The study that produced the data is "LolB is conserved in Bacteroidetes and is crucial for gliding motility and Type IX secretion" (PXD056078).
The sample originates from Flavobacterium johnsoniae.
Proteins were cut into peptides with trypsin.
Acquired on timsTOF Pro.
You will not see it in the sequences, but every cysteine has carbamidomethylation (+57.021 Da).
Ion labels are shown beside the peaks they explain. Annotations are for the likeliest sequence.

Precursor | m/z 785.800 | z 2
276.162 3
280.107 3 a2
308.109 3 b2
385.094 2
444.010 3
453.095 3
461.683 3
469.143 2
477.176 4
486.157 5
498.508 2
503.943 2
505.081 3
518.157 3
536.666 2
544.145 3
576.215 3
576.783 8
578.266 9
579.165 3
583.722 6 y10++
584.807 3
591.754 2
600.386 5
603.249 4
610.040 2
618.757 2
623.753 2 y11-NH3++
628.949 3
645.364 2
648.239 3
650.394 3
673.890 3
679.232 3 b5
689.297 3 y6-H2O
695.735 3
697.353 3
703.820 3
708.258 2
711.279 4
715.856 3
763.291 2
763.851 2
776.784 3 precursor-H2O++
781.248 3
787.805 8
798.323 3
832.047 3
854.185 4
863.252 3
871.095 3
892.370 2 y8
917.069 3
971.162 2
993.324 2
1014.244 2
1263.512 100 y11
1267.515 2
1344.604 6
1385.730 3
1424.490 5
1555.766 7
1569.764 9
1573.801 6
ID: FCPNCGQENSDSR (prob. 70%) / anything else (prob. 30%)
Measured neutral mass: 1569.585 Da